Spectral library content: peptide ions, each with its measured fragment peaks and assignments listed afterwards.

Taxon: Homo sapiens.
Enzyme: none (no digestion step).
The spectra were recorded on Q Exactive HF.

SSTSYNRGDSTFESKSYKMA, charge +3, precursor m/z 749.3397
171.08:22
175.07:41 [b2+]
182.08:30
186.08:29
204.09:22
216.13:28
221.09:60 [y2+]
235.12:22
239.10:20
258.11:38 [b3-H2O+]
274.09:44
349.19:23 [y3+]
418.13:47
500.77:23
510.23:21
594.32:21
599.29:27 [y5+]
630.32:64
676.36:29
685.72:100
686.04:69
686.36:24
694.32:29
705.40:53
705.74:66
706.07:25
711.74:23
720.33:25
725.35:25
743.40:83
743.72:35
811.12:45
811.40:44
814.42:33 [y7+]
815.40:22
820.44:56
820.79:66
849.44:23
849.82:31
868.42:32
868.82:28
871.44:22
887.51:42
887.80:47
906.47:48
906.82:62
926.45:29
932.42:22
941.45:29
942.45:34 [y16++]
943.41:42
949.41:21 [b17++]
968.41:42 [b9+]
985.94:40 [y17++]
993.54:23
994.05:20
1013.45:47 [b18++]
1036.46:57 [y18++]
1055.44:22 [b10+]
1090.52:22 [y9+]
1156.52:36
1157.50:32
1432.64:28 [y13-H2O+]
1433.57:22
Match confidence: 99%